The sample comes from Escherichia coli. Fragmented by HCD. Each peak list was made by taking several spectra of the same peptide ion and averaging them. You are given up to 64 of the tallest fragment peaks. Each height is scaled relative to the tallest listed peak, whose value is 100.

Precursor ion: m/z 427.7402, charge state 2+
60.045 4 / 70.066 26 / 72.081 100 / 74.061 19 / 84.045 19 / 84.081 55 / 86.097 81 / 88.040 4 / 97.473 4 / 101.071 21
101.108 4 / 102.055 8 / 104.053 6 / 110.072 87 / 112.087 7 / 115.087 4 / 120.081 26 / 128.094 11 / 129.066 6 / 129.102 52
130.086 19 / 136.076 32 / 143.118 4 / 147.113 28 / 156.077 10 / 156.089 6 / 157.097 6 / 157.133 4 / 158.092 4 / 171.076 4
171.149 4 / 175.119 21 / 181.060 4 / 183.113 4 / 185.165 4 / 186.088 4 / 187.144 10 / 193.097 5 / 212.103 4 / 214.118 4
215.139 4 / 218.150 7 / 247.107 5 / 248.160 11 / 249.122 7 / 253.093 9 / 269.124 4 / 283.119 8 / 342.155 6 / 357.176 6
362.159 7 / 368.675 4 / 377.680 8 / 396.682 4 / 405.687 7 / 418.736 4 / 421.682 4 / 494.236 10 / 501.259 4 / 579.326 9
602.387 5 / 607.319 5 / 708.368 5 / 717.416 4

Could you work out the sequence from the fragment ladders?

The precursor at m/z 427.7402 with charge 2+ has a neutral mass of 853.466 Da.

y-ion ladder, read starting at the C-terminus, from H2O plus a proton (19.018):
y1 147.113: +128.095 = K
y2 248.160: +101.047 = T
y(n) 602.387: +354.227 = a gap (residues unknown)
y(n) 717.416: +115.029 = possibly D
Subtracting the last y ion from MH+: 137.06 = H

Stepping through the b ions from the N-terminus, beginning from a proton (1.007):
b2 253.093: +252.086 = a gap that could be D + H
b4 494.236: +241.143 = a gap that could be L/I + Q
b5 607.319: +113.083 = L/I
b6 708.368: +101.049 = T
Whole peptide (MH+, less water) minus the last b ion: 128.09 = K

The steps fix H<115.029><241.143>LTK, where a mass stands for residues that they leave open. I and L are not distinguished.

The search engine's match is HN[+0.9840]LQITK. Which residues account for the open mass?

N[+0.9840] weighs 115.027, for the gap of 115.029.
LQ weighs 241.143, for the gap of 241.143.
The peptide's calculated mass is 853.466 Da.

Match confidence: almost certain, 99%
Assigned peaks: 74.061: T immonium; 84.045: Q-NH3 immonium; 84.081: K-NH3 immonium; 86.097: L/I immonium; 101.071: Q immonium; 101.108: K immonium; 110.072: H immonium; 129.102: y1-H2O; 130.086: y1-NH3; 147.113: y1; 248.160: y2; 253.093: b2; 357.176: internal N[+0.9840]LQ; 418.736: precursor-H2O 2+; 494.236: b4; 579.326: a5; 602.387: y5; 607.319: b5; 708.368: b6; 717.416: y6